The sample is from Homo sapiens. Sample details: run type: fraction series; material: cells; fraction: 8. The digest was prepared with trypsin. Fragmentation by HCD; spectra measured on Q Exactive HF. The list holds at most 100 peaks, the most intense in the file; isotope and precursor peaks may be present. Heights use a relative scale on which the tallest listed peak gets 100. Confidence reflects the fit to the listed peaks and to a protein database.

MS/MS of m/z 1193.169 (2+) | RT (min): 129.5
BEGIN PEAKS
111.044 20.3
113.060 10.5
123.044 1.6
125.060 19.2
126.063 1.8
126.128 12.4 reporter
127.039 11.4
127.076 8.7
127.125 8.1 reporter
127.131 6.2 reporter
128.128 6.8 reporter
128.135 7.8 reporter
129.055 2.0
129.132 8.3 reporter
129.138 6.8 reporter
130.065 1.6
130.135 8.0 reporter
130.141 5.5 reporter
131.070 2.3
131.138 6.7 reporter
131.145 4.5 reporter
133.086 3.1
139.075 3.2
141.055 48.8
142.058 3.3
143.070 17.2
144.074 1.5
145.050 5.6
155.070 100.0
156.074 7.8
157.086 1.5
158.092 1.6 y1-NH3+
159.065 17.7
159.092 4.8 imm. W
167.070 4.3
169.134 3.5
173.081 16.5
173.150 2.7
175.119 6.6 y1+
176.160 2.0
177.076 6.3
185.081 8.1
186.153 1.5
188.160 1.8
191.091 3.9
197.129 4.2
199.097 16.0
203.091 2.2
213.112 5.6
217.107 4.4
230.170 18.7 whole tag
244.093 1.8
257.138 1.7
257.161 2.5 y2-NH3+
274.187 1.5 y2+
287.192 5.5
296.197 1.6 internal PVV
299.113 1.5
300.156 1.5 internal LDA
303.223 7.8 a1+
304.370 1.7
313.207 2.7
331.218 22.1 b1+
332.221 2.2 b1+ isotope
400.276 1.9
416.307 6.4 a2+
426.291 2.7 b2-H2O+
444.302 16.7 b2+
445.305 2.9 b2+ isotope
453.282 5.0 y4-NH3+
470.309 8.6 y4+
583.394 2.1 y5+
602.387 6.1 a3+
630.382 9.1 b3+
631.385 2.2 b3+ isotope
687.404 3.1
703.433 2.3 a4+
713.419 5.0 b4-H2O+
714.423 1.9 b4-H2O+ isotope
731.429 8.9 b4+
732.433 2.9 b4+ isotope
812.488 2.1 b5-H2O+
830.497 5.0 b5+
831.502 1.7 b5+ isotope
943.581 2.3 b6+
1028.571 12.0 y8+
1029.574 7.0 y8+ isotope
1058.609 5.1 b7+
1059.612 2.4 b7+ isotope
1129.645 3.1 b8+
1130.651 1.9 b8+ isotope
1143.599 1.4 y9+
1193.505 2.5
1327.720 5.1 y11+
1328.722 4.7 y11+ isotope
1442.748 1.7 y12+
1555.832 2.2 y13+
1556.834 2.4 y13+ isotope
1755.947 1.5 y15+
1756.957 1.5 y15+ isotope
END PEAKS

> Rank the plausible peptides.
{"[+229.1629]-TLWTVLDAIDQMWLPVVR": "99%"}

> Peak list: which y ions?
y1, y2, y4, y5, y8, y9, y11, y12, y13 and y15.

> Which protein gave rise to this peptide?
Probable phosphoglycerate mutase 4 (PGAM4, Q8N0Y7), residues 66 to 83; it is shared, with other genes numbering 1.

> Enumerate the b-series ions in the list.
b1, b2, b3, b4, b5, b6, b7 and b8.

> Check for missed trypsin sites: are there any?
No site was missed.